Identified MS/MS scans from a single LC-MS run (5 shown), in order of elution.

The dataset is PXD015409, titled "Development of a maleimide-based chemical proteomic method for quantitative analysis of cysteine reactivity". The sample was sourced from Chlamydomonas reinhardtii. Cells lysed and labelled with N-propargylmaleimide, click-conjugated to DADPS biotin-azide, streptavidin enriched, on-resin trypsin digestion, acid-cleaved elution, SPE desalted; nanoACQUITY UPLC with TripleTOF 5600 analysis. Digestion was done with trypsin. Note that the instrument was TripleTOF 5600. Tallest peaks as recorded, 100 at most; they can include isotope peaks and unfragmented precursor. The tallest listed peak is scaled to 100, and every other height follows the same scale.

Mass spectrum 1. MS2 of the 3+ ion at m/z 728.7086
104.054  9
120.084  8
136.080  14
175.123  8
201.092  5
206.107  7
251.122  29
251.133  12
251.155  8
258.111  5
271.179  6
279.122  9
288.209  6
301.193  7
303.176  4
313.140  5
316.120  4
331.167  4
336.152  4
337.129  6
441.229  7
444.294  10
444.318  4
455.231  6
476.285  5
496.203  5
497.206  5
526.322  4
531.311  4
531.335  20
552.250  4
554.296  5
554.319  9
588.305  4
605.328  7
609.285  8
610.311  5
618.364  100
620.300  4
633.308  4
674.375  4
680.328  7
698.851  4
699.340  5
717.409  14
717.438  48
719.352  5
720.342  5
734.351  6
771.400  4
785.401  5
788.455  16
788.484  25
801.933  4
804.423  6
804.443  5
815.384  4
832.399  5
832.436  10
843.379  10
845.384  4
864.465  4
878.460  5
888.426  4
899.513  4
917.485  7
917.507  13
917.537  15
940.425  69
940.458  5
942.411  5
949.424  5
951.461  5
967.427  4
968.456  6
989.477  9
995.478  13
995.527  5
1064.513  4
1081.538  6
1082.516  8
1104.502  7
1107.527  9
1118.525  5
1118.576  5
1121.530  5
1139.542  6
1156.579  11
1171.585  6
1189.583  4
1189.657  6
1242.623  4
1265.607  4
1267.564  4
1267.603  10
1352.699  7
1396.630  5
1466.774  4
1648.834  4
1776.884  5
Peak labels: 104.05 imm M, 120.08 imm F, 175.12 y1, 251.12 a2, 258.11 int(QE), 271.18 y2-17, 279.12 b2, 288.21 y2, 441.23 int(GFVH), 444.29 y4, 531.34 y5, 618.36 y6, 717.44 y7, 719.35 b6, 734.35 b13(2+), 788.46 y8, 801.93 y15(2+), 804.42 a7, 832.44 b7, 899.51 y9-18, 917.51 y9, 940.43 b18-17(2+), 995.48 b8, 1064.51 b9-18, 1082.52 b9, 1121.53 b10-18, 1139.54 b10, 1171.59 y12-18, 1267.60 b11, 1352.70 y13, 1396.63 b12
Ranking: {"MFGFVHLYSGQEAVSSGVIR": "very high, 99%"}

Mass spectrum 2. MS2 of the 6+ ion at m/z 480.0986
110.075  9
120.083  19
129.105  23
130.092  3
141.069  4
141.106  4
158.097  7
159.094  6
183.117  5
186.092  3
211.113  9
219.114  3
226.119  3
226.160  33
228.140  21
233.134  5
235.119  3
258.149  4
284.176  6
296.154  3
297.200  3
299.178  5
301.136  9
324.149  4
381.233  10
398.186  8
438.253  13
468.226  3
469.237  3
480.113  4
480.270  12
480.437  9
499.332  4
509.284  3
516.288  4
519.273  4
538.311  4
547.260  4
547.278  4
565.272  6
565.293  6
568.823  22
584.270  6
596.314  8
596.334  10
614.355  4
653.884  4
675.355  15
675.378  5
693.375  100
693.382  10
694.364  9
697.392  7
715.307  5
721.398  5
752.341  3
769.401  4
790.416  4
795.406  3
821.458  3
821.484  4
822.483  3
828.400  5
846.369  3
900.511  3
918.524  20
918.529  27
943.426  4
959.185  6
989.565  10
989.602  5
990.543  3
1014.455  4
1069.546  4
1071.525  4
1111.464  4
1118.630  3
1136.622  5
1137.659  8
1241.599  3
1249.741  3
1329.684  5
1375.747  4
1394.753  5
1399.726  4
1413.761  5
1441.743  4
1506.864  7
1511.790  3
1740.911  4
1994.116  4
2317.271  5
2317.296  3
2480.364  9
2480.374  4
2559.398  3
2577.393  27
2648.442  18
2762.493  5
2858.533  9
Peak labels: 110.08 imm H, 120.08 imm F, 129.11 y1-18, 159.09 imm W, 211.11 y4-17(2+), 226.12 int(AGP), 228.14 b2, 258.15 int(LSG), 284.18 y2, 299.18 b3, 381.23 y3, 398.19 int(PYH), 438.25 y4, 509.28 y5, 568.82 y11(2+), 584.27 int(PYHW), 596.31 y6, 653.88 y13(2+), 675.36 y7-18, 693.38 y7, 697.39 y14(2+), 715.31 int(PYHWM), 821.46 y8, 828.40 int(PYHWML), 900.51 y9-18, 918.52 y9, 959.19 precursor(3+), 989.57 y10, 1118.63 y11-18, 1136.62 y11, 1241.60 b10, 1249.74 y12, 1375.75 y14-18, 1506.86 y15, 1994.12 y19, 2317.27 y21, 2480.36 y22, 2559.40 y23-18, 2577.39 y23, 2648.44 y24, 2762.49 y25
Ranking: {"LNAPYHWMLDKLSGIFAPKPSAGPHK": "very high, 99%"}

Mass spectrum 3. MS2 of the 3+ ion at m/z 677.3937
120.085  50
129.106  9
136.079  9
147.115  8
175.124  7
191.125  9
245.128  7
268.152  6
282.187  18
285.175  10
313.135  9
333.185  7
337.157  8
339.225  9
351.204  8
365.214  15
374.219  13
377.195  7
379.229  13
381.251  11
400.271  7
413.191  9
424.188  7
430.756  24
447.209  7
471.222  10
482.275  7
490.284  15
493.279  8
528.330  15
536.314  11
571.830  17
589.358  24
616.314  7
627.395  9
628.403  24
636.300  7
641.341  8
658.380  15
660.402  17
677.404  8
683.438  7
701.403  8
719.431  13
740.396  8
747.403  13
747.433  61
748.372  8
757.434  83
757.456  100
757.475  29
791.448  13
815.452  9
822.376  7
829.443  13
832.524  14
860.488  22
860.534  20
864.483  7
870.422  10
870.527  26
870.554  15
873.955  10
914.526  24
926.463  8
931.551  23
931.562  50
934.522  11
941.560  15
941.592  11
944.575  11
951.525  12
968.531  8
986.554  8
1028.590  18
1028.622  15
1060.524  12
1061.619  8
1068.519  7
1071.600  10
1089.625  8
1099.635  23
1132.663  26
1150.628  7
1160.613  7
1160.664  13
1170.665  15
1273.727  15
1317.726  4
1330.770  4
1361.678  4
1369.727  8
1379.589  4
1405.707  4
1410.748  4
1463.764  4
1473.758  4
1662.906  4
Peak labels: 365.21 b7-18(2+), 374.22 b7(2+), 377.20 y3, 379.23 y7(2+), 381.25 int(PALV), 430.76 b8(2+), 490.28 b4, 493.28 b10-17(2+), 571.83 b12-18(2+), 589.36 y5, 658.38 b6-18, 660.40 y6, 747.40 b7, 757.43 y7, 860.49 b8, 870.53 y8, 914.53 b9-17, 931.55 b9, 941.56 y9, 1028.59 y10, 1061.62 a11, 1071.60 b11-18, 1089.63 b11, 1099.64 y11, 1160.66 b12, 1170.67 y12, 1273.73 b13
Ranking: {"RYAVVSALAASALPALVMAR": "very high, 99%"}

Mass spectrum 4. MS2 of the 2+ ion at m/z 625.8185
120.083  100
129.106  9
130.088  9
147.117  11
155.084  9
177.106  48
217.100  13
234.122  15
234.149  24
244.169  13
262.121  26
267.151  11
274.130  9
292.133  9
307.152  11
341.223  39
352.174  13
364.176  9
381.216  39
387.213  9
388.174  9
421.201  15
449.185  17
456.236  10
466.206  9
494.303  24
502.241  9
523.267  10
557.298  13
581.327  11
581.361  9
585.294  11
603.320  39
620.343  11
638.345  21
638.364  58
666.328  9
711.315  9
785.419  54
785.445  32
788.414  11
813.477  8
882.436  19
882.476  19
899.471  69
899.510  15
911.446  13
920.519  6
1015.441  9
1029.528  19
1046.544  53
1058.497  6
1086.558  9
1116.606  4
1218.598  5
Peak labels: 120.08 imm F, 130.09 y1-17, 147.12 y1, 177.11 a2, 234.15 y2, 262.12 int(FN), 292.13 int(FGS), 352.17 b3, 381.22 y3, 449.19 b4-17, 466.21 b4, 494.30 y4, 581.33 y5, 620.34 y6-18, 638.35 y6, 785.42 y7, 882.44 y8-17, 899.47 y8, 1029.53 y9-17, 1046.54 y9
Ranking: {"GFFNFGSLFSK": "very high, 99%"}

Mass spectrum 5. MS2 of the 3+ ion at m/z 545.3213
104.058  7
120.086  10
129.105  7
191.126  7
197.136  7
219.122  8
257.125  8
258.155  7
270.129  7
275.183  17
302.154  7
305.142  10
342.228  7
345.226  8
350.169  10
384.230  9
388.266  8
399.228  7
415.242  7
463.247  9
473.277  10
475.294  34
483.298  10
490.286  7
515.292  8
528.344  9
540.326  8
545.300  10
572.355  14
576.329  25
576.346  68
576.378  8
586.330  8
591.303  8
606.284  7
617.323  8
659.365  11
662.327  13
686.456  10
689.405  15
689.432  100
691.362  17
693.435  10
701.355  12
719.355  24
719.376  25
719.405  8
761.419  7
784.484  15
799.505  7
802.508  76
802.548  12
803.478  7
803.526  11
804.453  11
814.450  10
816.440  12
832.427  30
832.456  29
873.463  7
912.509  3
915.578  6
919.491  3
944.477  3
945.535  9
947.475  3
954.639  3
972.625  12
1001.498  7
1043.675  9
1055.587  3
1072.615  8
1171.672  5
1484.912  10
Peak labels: 257.13 int(GAAG), 302.15 int(MLG), 463.25 b4, 475.29 y5, 576.33 y6, 591.30 b6, 662.33 b7, 689.43 y7, 691.36 a8, 701.36 b8-18, 719.36 b8, 784.48 y8-18, 802.51 y8, 804.45 a9, 832.43 b9, 915.58 y9, 945.54 b10, 972.63 y10
Ranking: {"FAMLGAAGIILTSIGAK": "high, 90%"}